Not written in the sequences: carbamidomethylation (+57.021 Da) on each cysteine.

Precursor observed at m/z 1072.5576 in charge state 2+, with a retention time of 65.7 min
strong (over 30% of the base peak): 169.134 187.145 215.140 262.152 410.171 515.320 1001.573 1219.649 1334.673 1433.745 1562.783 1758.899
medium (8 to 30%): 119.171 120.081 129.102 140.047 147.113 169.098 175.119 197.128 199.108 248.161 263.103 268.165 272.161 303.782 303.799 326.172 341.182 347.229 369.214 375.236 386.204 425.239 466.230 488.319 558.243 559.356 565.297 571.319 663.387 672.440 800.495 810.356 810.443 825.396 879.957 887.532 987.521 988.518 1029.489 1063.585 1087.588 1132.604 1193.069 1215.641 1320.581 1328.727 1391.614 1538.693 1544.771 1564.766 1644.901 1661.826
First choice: TIGNPVEVDSMNSQLALISR (0.99)
Mods: none; Share of listed intensity explained: 59%; Backbone bonds with an ion: 17 of 19; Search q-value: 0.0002; Source protein: Coiled-coil domain-containing protein CG32809-like isoform X1 (LOC116302944, A0A6P8IPC6); Position in protein: 682-701; Measured neutral mass: 2143.101 Da
Peak assignments: 175.119: y1, 187.145: a2, 197.128: b2-H2O, 215.140: b2, 262.152: y2, 272.161: b3, 326.172: internal PVE, 375.236: y3, 386.204: b4, 425.239: internal PVEV, 466.230: b5-NH3, 488.319: y4, 559.356: y5, 565.297: b6-NH3, 672.440: y6, 800.495: y7, 810.443: b8, 879.957: y16^2, 887.532: y8, 1001.573: y9, 1132.604: y10, 1219.649: y11, 1334.673: y12, 1433.745: y13, 1544.771: y14-H2O, 1562.783: y14, 1758.899: y16

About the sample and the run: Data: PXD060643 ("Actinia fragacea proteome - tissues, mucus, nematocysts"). The analysed material came from Actinia fragacea. Conditions of this sample: extract: SDT buffer protein extract, trypsin digest. Protein cleavage by trypsin. The fragmentation method was HCD, and the measurements were made on Q Exactive HF.